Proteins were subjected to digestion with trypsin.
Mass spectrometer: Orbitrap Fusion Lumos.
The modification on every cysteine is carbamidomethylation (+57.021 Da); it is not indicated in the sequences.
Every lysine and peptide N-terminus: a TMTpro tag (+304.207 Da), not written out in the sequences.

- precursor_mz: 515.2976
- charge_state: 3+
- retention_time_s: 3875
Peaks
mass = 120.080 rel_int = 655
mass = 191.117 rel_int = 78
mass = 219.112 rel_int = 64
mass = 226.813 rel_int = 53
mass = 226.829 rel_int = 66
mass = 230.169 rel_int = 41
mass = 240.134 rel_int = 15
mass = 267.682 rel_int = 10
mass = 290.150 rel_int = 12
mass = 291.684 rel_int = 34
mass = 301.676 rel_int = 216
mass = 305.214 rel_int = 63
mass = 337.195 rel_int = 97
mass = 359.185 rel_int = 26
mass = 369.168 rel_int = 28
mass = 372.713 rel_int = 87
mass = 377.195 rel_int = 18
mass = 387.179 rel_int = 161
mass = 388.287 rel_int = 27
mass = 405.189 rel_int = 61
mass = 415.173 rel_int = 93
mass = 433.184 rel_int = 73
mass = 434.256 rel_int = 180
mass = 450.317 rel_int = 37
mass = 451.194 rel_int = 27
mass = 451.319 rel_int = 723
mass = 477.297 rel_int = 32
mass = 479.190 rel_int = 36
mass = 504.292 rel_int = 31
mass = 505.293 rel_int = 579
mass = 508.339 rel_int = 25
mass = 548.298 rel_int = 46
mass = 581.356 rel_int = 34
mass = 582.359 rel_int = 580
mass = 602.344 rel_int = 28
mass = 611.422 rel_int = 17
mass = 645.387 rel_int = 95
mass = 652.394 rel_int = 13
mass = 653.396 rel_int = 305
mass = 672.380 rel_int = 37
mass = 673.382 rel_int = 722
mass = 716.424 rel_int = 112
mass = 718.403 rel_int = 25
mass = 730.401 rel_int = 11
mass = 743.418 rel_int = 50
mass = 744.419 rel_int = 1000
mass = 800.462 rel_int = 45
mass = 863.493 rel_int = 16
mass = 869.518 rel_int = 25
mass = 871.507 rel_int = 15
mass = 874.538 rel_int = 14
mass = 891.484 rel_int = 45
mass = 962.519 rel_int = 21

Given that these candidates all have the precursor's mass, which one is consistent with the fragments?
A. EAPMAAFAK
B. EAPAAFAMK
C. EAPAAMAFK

Answer: B
b and y ions matched to peaks: 4 for A, 13 for B and 8 for C.

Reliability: 99%
Peak labels: y1 = 451.319, y2 = 582.359, y2++ = 291.684, y3 = 653.396, y4 = 800.462, y5 = 871.507, b1 = 434.256, b2 = 505.293, b3 = 602.344, b4 = 673.382, b5 = 744.419, b6 = 891.484, b7 = 962.519, a2 = 477.297, a4 = 645.387, a5 = 716.424, a6 = 863.493, int(AF-CO) = 191.117, int(AF) = 219.112, int(APA) = 240.134, int(AAF) = 290.150, immonium F = 120.080, tag ion = 305.214